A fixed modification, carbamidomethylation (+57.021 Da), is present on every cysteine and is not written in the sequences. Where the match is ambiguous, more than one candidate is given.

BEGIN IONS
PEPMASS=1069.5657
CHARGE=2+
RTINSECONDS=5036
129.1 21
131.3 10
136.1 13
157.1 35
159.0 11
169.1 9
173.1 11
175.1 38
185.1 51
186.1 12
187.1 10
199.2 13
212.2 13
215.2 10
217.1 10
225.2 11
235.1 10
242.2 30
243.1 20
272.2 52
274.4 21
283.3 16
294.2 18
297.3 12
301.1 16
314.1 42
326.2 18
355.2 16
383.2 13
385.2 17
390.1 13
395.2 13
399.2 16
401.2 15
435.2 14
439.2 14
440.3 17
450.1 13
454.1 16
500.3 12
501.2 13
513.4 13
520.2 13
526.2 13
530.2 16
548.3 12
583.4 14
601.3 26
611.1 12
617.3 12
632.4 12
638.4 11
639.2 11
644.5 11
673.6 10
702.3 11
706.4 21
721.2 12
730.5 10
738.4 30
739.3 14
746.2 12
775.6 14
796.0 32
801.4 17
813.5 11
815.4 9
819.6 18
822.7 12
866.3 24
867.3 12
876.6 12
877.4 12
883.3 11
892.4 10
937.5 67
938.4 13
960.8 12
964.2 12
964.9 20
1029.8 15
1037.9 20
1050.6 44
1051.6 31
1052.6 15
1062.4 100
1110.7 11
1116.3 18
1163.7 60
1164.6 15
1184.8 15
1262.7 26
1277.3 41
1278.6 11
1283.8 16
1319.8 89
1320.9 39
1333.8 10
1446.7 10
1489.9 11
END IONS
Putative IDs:
- ALEYATGLGVLIAQHAEEPR | firm
Mods: none
Molecular formula: C95H152N26O30
Calculated monoisotopic mass: 2137.1168 Da
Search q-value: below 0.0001
Source protein: Dihydroorotase (pyrC, I7GAC5)
Location: 171-190
Neutral mass: 2137.117 Da
Stretches of unproven order: A1-L2, Y4-A5, A16-E17
Assignments: immonium Y (136.1), a2 (157.1), y1 (175.1), b2 (185.1), y2 (272.2), b3 (314.1), y3-H2O (383.2), y3 (401.2), a5 (520.2), y4 or b5-H2O (530.2), b5 (548.3), y5 (601.3), b7 (706.4), y6 (738.4), y6 M+1 (739.3), y15 2+ (796.0), b8-H2O (801.4), y7 (866.3), y7 M+1 (867.3), b9 (876.6), y8 (937.5), y8 M+1 (938.4), y9 (1050.6), y9 M+1 (1051.6), y10 (1163.7), y10 M+1 (1164.6), y11 (1262.7), y12 (1319.8), y12 M+1 (1320.9), y14 (1489.9)

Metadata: The sample was prepared from Mycolicibacterium smegmatis. Conditions of this sample: material: whole cells; medium: Middlebrook 7H9; time: mid-exponential phase (OD600 0.8); genotype: wild type. enzyme=trypsin. The data come from Orbitrap Fusion. Expect fragment mass errors of up to 0.5 m/z.